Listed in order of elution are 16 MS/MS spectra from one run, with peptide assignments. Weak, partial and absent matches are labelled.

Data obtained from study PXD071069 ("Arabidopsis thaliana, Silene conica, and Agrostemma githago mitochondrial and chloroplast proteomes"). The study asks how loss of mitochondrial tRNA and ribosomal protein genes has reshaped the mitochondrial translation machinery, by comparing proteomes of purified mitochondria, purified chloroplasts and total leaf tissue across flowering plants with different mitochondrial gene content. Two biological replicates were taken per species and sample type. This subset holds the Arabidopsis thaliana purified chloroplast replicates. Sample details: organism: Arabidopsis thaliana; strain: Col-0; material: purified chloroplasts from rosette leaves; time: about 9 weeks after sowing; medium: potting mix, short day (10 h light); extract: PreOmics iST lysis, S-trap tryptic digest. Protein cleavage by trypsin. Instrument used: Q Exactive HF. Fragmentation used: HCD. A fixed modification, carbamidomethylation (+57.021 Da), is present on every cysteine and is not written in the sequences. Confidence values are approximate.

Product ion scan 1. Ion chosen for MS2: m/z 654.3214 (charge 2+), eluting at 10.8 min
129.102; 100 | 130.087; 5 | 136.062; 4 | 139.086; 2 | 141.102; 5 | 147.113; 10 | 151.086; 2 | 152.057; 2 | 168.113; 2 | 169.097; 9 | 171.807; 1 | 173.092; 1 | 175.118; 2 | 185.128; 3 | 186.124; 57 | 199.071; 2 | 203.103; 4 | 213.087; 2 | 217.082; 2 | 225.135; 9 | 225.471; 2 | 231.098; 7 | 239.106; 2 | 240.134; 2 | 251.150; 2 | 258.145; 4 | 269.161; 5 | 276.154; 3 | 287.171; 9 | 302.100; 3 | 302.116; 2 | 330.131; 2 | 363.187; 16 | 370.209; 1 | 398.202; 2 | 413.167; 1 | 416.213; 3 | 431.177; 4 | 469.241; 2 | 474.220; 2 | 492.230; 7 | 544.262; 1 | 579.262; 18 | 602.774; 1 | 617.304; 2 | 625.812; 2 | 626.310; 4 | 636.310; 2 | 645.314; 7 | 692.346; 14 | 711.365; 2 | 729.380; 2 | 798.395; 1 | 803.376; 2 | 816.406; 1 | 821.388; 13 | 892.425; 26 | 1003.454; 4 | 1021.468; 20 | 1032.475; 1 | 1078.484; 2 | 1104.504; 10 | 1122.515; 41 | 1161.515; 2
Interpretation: GKTEAELSESEK (very strong)
Peak annotations: 129.102 y1-H2O, 130.087 y1-NH3, 147.113 y1, 168.113 b2-H2O, 169.097 b2-NH3, 186.124 b2, 199.071 internal SE-H2O, 203.103 internal TE-CO, 213.087 internal TE-H2O, 217.082 internal SE, 231.098 internal TE, 258.145 y2-H2O, 269.161 b3-H2O, 276.154 y2, 287.171 b3, 330.131 internal EAE, 363.187 y3, 398.202 b4-H2O, 416.213 b4, 431.177 internal TEAE, 469.241 b5-H2O, 474.220 y4-H2O, 492.230 y4, 579.262 y5, 625.812 y11++, 626.310 y11++ isotope, 645.314 precursor-H2O++, 692.346 y6, 711.365 b7-H2O, 729.380 b7, 798.395 b8-H2O, 803.376 y7-H2O, 816.406 b8, 821.388 y7, 892.425 y8, 1003.454 y9-H2O, 1021.468 y9, 1032.475 b10, 1104.504 y10-H2O, 1122.515 y10

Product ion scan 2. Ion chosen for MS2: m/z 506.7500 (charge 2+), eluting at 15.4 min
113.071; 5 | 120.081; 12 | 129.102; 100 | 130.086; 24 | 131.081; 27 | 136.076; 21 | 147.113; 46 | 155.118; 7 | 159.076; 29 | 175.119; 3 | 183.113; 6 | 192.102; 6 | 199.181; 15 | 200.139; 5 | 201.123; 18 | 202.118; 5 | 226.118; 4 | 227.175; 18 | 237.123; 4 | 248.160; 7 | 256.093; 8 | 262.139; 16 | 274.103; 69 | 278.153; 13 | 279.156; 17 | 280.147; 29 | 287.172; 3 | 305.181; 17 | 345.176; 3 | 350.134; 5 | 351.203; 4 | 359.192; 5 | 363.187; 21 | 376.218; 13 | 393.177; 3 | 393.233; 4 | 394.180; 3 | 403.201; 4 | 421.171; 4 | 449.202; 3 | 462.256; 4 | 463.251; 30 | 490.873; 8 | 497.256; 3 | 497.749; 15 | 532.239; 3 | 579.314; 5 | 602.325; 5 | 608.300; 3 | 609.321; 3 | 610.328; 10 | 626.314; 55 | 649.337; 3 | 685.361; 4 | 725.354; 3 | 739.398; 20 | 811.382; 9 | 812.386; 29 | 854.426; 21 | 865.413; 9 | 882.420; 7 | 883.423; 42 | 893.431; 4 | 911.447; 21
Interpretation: TGDIYSAGTK (very strong)
Peak annotations: 129.102 y1-H2O, 130.086 y1-NH3, 131.081 a2, 136.076 immonium Y, 147.113 y1, 159.076 b2, 248.160 y2, 256.093 b3-H2O, 274.103 b3, 287.172 y3-H2O, 305.181 y3, 359.192 y4-NH3, 376.218 y4, 449.202 internal GDIY, 463.251 y5, 497.749 precursor-H2O++, 532.239 b5-H2O, 608.300 y6-H2O, 626.314 y6, 739.398 y7, 854.426 y8, 893.431 y9-H2O, 911.447 y9
Looks chimeric with: KASDFVTDK (2+, m/z 505.76): 200.139 b2, 262.139 y2, 363.187 y3, 462.256 y4, 609.321 y5, 811.382 y7, 882.420 y8

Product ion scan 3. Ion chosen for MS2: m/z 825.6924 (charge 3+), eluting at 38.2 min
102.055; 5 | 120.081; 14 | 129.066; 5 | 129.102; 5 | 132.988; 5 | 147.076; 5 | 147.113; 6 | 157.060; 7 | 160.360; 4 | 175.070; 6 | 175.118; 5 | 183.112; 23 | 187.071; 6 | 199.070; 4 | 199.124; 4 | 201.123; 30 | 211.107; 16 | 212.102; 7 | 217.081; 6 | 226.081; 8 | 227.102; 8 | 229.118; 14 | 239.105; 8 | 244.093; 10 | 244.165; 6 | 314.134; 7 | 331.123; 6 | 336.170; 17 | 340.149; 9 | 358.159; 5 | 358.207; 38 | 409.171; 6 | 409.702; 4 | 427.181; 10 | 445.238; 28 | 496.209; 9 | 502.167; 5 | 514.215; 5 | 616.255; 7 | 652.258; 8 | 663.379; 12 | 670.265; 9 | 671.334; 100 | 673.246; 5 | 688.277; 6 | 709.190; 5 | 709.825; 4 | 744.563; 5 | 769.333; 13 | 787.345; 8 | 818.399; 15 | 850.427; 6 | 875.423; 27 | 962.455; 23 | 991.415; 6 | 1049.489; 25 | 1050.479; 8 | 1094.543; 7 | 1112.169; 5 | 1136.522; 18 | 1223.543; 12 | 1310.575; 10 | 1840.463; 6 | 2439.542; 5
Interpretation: EVESSSSVADSSSSSSSGFPESPNK (very strong)
Peak annotations: 102.055 a1, 120.081 immonium F, 129.102 y1-H2O, 147.076 internal SS-CO, 147.113 y1, 157.060 internal SS-H2O, 175.070 internal SS, 187.071 internal AD, 199.070 internal ES-H2O, 201.123 a2, 211.107 b2-H2O, 212.102 internal PN, 217.081 internal ES, 227.102 internal PE, 229.118 b2, 314.134 internal PES, 336.170 y6++, 340.149 b3-H2O, 358.159 b3, 358.207 y3, 409.702 y7++, 427.181 b4-H2O, 445.238 y4, 514.215 b5-H2O, 671.334 y6, 688.277 b7-H2O, 787.345 b8-H2O, 818.399 y7, 875.423 y8, 962.455 y9, 991.415 b10, 1049.489 y10, 1136.522 y11, 1223.543 y12, 1310.575 y13

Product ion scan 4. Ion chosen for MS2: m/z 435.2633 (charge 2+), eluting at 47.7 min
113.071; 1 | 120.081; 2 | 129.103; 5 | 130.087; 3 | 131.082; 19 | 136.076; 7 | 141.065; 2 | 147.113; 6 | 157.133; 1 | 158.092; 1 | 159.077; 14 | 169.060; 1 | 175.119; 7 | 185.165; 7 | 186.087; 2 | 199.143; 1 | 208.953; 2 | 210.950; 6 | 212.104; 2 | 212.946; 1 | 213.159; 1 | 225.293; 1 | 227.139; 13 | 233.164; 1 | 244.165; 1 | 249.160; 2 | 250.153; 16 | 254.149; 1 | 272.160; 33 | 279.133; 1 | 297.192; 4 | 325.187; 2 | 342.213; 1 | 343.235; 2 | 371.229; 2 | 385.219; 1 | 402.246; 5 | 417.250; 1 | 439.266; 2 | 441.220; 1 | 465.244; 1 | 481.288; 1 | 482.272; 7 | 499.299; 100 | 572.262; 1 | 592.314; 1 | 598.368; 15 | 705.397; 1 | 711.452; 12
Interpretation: SALVPGGIR (very strong)
Peak annotations: 131.082 a2, 141.065 b2-H2O, 158.092 y1-NH3, 159.077 b2, 175.119 y1, 185.165 internal LV-CO, 212.104 internal PGG, 213.159 internal LV, 244.165 a3, 250.153 y5++, 254.149 b3-H2O, 272.160 b3, 325.187 internal PGGI, 343.235 a4, 371.229 b4, 385.219 y4-NH3, 402.246 y4, 482.272 y5-NH3, 499.299 y5, 598.368 y6, 711.452 y7

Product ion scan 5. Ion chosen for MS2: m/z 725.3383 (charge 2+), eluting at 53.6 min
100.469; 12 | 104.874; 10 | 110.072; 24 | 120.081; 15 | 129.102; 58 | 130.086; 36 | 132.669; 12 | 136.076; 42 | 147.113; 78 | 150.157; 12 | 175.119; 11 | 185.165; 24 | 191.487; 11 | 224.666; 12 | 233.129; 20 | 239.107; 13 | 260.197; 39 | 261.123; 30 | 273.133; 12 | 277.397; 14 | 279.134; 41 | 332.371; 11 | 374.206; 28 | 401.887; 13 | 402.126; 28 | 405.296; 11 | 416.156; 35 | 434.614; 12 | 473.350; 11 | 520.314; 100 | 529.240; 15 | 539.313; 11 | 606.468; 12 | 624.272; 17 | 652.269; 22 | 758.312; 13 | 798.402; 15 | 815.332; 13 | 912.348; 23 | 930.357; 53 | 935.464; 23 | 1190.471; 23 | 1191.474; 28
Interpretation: GDNDLHYDPYIK (very strong)
Peak annotations: 110.072 immonium H, 129.102 y1-H2O, 130.086 y1-NH3, 136.076 immonium Y, 147.113 y1, 233.129 internal PY-CO, 260.197 y2, 261.123 internal PY, 374.206 internal PYI, 402.126 b4, 416.156 internal HYD, 520.314 y4, 529.240 internal DLHY, 624.272 a6, 652.269 b6, 798.402 y6, 815.332 b7, 912.348 b8-H2O, 930.357 b8, 935.464 y7, 1190.471 b10, 1191.474 b10 isotope

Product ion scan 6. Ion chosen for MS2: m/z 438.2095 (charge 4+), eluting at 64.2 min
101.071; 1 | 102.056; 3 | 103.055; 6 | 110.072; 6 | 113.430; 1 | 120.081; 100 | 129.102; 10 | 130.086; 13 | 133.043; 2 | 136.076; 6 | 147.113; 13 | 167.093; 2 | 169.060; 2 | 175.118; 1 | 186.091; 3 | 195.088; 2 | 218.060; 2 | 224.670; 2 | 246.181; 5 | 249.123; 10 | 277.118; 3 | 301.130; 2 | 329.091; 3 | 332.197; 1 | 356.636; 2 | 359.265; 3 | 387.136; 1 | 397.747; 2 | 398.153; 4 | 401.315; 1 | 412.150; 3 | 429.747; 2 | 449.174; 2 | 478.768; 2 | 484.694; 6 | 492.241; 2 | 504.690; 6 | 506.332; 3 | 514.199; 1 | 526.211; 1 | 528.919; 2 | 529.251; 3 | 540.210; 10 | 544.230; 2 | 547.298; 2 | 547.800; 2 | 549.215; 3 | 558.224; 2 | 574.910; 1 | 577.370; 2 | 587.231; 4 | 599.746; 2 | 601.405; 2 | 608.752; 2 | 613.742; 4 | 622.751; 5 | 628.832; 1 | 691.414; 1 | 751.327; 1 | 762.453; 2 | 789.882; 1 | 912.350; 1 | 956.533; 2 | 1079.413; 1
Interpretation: FEGCYHGHANAFLVK (very strong)
Peak annotations: 102.056 immonium E, 110.072 immonium H, 120.081 immonium F, 129.102 y1-H2O, 130.086 y1-NH3, 133.043 immonium C(cam), 136.076 immonium Y, 147.113 y1, 167.093 internal HG-CO, 195.088 internal HG, 218.060 internal GC, 246.181 y2, 249.123 a2, 277.118 b2, 301.130 internal YH, 332.197 internal AFL, 359.265 y3, 478.768 y9++, 506.332 y4, 547.298 y10++, 547.800 y10++ isotope, 577.370 y5, 587.231 b10++, 613.742 b11-H2O++, 622.751 b11++, 628.832 y11++, 691.414 y6, 762.453 y7, 956.533 y9

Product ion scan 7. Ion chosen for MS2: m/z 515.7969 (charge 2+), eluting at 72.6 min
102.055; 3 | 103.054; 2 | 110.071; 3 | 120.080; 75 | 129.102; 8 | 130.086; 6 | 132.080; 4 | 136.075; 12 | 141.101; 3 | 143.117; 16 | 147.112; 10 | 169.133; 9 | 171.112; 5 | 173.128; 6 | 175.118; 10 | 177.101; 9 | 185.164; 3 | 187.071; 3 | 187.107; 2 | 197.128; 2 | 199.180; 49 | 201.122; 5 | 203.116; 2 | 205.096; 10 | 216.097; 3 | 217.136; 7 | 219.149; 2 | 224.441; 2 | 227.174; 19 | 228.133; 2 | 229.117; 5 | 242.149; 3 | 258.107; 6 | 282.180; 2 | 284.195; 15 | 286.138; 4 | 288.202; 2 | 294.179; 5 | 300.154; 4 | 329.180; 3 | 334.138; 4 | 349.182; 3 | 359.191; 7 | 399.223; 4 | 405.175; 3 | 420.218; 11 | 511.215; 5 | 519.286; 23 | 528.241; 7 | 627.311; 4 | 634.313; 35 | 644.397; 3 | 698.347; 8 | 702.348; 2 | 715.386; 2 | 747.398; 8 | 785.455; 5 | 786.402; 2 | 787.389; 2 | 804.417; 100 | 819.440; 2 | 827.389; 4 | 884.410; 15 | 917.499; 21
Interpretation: ILGIDVASSR (very strong)
Peak annotations: 143.117 internal LG-CO, 171.112 internal LG, 175.118 y1, 199.180 a2, 201.122 internal ID-CO, 227.174 b2, 229.117 internal ID, 284.195 b3, 286.138 internal GID, 349.182 y3, 399.223 internal LGID, 420.218 y4, 519.286 y5, 634.313 y6, 747.398 y7, 786.402 y8-H2O, 787.389 y8-NH3, 804.417 y8, 917.499 y9

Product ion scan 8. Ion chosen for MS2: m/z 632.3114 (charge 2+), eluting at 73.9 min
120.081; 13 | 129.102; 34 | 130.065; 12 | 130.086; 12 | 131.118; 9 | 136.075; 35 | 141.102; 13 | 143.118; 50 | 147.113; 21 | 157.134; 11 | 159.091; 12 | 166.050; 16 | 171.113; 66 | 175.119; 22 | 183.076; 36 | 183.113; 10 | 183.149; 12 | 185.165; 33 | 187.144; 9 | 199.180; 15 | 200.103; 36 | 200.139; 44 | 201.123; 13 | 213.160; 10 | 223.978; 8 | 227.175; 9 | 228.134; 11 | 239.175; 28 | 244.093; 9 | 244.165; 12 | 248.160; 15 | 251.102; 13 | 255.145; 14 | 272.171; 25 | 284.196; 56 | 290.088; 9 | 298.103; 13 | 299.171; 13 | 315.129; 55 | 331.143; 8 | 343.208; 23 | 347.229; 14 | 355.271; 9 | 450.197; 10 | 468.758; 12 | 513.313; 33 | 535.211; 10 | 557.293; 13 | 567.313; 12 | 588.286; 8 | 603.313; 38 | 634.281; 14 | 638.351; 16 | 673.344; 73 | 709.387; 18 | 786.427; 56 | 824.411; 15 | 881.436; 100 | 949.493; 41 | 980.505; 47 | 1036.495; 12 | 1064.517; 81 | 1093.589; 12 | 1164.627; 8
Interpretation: AQDYLCGLAPR (very strong)
Peak annotations: 136.075 immonium Y, 175.119 y1, 183.076 b2-NH3, 200.103 b2, 255.145 y2-NH3, 272.171 y2, 298.103 b3-NH3, 315.129 b3, 331.143 internal LCG, 343.208 y3, 513.313 y5, 673.344 y6, 786.427 y7, 949.493 y8, 1064.517 y9
Looks chimeric with: VALVGDAAGYVTK (2+, m/z 632.35): 147.113 y1, 171.113 b2, 248.160 y2, 284.196 b3, 347.229 y3, 567.313 y5, 638.351 y6, 709.387 y7, 824.411 y8, 881.436 y9, 980.505 y10, 1093.589 y11, 1164.627 y12

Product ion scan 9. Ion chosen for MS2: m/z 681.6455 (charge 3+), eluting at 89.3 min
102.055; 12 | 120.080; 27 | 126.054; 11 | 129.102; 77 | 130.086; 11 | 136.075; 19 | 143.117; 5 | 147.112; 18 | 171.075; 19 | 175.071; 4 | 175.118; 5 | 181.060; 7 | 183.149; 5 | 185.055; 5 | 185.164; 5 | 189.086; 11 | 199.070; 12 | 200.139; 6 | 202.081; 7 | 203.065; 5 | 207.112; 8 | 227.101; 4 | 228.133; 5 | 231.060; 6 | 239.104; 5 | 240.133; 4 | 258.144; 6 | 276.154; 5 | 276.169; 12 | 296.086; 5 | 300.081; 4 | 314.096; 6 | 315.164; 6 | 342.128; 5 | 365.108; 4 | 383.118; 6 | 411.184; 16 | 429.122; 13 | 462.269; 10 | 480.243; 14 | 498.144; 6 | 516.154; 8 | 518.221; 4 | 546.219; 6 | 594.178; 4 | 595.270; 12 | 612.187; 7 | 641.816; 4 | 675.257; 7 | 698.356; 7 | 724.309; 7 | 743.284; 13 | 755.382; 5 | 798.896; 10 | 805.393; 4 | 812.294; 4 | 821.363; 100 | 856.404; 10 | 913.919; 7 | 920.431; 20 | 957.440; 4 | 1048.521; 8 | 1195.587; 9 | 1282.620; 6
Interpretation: ESDDSNLSFKVPEDGFEK (very strong)
Peak annotations: 102.055 a1, 120.080 immonium F, 129.102 y1-H2O, 130.086 y1-NH3, 147.112 y1, 175.071 internal SD-CO, 185.055 internal SD-H2O, 189.086 a2, 199.070 b2-H2O, 200.139 internal NL-CO, 202.081 internal SN, 203.065 internal SD, 227.101 internal PE, 228.133 internal NL, 231.060 internal DD, 258.144 y2-H2O, 276.154 y2, 276.169 internal FK, 314.096 b3-H2O, 315.164 internal SNL, 342.128 internal PED, 411.184 y7++, 429.122 b4-H2O, 462.269 internal SFKV, 480.243 y4, 516.154 b5-H2O, 546.219 internal PEDGF, 595.270 y5, 641.816 y11++, 675.257 internal PEDGFE, 698.356 y12++, 724.309 y6, 743.284 b7-H2O, 755.382 y13++, 798.896 y14++, 821.363 y7, 856.404 y15++, 913.919 y16++, 920.431 y8, 957.440 y17++, 1048.521 y9, 1195.587 y10, 1282.620 y11

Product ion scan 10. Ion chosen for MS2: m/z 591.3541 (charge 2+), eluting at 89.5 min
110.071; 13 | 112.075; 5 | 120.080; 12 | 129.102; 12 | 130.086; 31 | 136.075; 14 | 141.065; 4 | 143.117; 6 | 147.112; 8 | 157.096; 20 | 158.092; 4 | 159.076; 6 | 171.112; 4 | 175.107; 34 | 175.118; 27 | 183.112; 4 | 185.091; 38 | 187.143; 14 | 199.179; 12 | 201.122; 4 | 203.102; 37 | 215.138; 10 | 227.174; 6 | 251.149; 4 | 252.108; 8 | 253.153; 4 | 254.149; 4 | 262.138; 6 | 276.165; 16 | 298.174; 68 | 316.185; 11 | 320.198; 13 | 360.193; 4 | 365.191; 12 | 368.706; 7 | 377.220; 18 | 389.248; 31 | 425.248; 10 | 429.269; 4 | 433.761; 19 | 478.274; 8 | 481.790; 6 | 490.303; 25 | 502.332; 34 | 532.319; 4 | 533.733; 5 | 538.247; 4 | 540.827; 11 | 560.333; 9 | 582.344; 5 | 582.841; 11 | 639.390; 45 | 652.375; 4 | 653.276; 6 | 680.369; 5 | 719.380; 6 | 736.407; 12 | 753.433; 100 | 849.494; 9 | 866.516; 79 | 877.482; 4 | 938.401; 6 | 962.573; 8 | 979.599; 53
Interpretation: TTLLNHILTR (very strong)
Peak annotations: 110.071 immonium H, 158.092 y1-NH3, 175.107 a2, 175.118 y1, 185.091 b2-H2O, 187.143 internal TL-CO, 199.179 internal LL-CO, 203.102 b2, 215.138 internal TL, 227.174 internal LL, 251.149 internal HI, 252.108 internal NH, 276.165 y2, 298.174 b3-H2O, 316.185 b3, 320.198 y5++, 365.191 internal LNH, 368.706 y6-NH3++, 377.220 y6++, 389.248 y3, 425.248 y7-NH3++, 429.269 b4, 433.761 y7++, 478.274 internal LLNH, 481.790 y8-NH3++, 490.303 y8++, 502.332 y4, 532.319 y9-NH3++, 540.827 y9++, 582.344 precursor-H2O++, 582.841 precursor-NH3++, 639.390 y5, 652.375 a6, 680.369 b6, 736.407 y6-NH3, 753.433 y6, 849.494 y7-NH3, 866.516 y7, 962.573 y8-NH3, 979.599 y8

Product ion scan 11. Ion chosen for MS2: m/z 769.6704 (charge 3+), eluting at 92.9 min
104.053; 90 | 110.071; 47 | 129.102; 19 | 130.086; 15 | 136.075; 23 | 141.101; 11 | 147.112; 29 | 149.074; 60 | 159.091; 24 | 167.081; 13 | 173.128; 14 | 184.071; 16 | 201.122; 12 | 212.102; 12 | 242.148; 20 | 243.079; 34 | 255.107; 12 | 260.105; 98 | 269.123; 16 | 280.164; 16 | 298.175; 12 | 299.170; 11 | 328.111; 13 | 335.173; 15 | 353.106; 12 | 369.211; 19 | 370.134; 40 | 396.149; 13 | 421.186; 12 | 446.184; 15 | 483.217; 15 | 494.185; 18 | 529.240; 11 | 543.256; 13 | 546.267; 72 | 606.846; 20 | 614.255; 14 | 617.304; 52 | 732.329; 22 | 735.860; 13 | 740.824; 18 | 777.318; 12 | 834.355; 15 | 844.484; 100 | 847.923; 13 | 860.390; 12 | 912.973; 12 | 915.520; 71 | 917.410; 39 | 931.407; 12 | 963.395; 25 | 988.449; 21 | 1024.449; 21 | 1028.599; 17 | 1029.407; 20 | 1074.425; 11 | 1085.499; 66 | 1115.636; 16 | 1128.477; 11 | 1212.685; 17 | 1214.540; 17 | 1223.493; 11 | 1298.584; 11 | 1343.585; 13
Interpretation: MQWYAFHEEPAGGADAPNGMK (very strong)
Peak annotations: 104.053 immonium M, 110.071 immonium H, 129.102 y1-H2O, 130.086 y1-NH3, 136.075 immonium Y, 147.112 y1, 159.091 immonium W, 212.102 internal PN, 243.079 b2-NH3, 260.105 b2, 269.123 internal PNG, 335.173 y3, 396.149 internal HEE, 421.186 internal WYA, 446.184 b3, 529.240 y5-NH3, 543.256 y12++, 546.267 y5, 617.304 y6, 732.329 y7, 740.824 y15++, 860.390 y9, 917.410 y10, 931.407 y18++, 988.449 y11, 1024.449 y19++, 1085.499 y12, 1214.540 y13, 1343.585 y14

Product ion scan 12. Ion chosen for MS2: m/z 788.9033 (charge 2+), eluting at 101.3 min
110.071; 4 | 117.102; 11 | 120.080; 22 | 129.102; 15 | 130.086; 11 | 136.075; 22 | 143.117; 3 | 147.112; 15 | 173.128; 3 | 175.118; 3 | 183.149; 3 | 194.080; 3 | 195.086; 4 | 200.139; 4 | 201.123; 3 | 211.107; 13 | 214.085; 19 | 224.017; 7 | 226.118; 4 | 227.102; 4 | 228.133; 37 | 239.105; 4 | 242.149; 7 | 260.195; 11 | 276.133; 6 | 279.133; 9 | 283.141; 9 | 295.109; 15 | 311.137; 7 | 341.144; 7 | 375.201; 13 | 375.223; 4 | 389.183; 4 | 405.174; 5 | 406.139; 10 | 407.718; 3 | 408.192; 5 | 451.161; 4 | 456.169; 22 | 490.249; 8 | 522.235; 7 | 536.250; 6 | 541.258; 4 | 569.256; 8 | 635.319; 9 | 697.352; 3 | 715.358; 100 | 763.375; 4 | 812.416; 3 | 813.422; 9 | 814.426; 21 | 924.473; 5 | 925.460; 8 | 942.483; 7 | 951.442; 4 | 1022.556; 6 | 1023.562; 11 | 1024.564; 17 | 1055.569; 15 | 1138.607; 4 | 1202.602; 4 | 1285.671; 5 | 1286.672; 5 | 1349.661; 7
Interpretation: VQFM(ox)LQVPQDDIK (very strong)
Peak annotations: 120.080 immonium F, 129.102 y1-H2O, 130.086 y1-NH3, 147.112 y1, 200.139 a2, 211.107 b2-NH3, 226.118 internal PQ, 228.133 b2, 242.149 internal LQ, 260.195 y2, 276.133 internal QF, 295.109 internal FM(ox), 341.144 internal PQD, 375.201 b3, 375.223 y3, 389.183 internal M(ox)LQ, 407.718 y7++, 408.192 internal FM(ox)L, 456.169 internal PQDD, 490.249 y4, 522.235 b4, 536.250 internal QFM(ox)L, 569.256 internal PQDDI, 635.319 b5, 697.352 y6-H2O, 715.358 y6, 763.375 b6, 814.426 y7, 924.473 y8-H2O, 925.460 y8-NH3, 942.483 y8, 1023.562 b9-CH4SO, 1055.569 y9, 1138.607 y10-CH4SO, 1285.671 y11-CH4SO, 1286.672 y11-CH4SO isotope, 1349.661 y11

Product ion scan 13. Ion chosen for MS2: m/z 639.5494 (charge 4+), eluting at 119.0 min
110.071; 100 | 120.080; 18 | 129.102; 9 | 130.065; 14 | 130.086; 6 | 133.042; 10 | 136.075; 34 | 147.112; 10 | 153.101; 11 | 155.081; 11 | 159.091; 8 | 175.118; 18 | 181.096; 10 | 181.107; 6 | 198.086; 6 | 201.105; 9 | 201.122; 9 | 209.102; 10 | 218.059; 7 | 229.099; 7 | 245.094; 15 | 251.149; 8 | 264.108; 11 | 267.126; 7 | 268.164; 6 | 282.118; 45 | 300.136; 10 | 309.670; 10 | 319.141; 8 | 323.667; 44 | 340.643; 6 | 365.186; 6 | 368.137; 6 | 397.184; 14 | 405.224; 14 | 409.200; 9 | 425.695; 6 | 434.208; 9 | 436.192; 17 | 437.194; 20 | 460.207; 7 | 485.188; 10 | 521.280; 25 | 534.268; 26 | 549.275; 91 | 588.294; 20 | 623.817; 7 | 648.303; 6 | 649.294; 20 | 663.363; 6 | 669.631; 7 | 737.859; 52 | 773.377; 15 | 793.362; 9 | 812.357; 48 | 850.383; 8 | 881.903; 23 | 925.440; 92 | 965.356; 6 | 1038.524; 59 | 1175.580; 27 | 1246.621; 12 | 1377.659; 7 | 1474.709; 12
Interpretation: SGHPGLPM(ox)GCAPMAHILYDEVMR (very strong)
Peak annotations: 110.071 immonium H, 133.042 immonium C(cam), 136.075 immonium Y, 155.081 internal PG, 175.118 y1, 181.107 internal AH-CO, 201.105 internal PM-CO, 209.102 internal AH, 218.059 internal GC, 229.099 internal PM, 245.094 internal PM(ox), 251.149 internal HI, 264.108 b3-H2O, 268.164 internal PGL, 282.118 b3, 300.136 internal APM, 323.667 b7++, 397.184 b8++, 405.224 y3, 425.695 b9++, 436.192 b5, 437.194 internal PMAH, 521.280 a6, 534.268 y4, 549.275 b6, 588.294 y9++, 623.817 y10++, 649.294 y5, 663.363 internal PMAHIL, 669.631 y17+++, 737.859 y12++, 773.377 y13++, 793.362 b8, 812.357 y6, 850.383 b9, 881.903 y15++, 925.440 y7, 1038.524 y8, 1175.580 y9, 1246.621 y10, 1377.659 y11, 1474.709 y12

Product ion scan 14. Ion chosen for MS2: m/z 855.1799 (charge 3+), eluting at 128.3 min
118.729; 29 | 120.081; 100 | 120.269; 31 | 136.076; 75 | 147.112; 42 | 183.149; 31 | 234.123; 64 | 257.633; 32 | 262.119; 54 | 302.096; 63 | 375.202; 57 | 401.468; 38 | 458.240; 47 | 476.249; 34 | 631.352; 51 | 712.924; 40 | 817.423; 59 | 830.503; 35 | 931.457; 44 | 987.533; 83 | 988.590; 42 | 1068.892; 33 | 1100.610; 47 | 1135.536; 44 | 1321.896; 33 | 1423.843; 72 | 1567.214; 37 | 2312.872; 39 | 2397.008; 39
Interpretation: NFLTLPNIKVPLILGIWGGKGQGK (strong)
Peak annotations: 120.081 immonium F, 147.112 y1, 234.123 a2, 262.119 b2, 375.202 b3, 458.240 b4-H2O, 476.249 b4, 631.352 y7, 817.423 y8, 987.533 y10, 1100.610 y11, 1423.843 y14

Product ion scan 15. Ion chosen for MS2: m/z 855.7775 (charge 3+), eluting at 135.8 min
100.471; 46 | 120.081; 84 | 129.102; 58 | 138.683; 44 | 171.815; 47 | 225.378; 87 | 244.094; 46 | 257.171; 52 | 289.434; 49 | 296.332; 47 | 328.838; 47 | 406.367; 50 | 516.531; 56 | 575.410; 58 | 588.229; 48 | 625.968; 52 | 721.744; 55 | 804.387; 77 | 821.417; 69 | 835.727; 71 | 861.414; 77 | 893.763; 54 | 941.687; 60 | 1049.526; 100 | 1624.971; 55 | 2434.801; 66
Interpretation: HHMLADVVTIIGTQDIVFGEVDR (weak)
Peak annotations: 120.081 immonium F, 804.387 b7, 821.417 y7, 1049.526 y9

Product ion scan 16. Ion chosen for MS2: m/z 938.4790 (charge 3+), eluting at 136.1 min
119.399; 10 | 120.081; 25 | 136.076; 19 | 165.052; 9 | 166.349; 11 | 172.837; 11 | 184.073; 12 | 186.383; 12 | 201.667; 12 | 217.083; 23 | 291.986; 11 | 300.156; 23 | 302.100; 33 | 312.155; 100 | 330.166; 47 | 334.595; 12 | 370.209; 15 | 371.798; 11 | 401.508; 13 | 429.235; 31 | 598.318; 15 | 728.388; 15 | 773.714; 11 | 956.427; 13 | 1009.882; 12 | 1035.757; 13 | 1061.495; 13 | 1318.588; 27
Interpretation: DTIVIDAILGGALATASQFVNNHYFY (weak)
Peak annotations: 120.081 immonium F, 136.076 immonium Y, 217.083 b2, 300.156 internal IDA, 312.155 b3-H2O, 330.166 b3, 429.235 b4, 728.388 b7, 956.427 y7, 1318.588 y10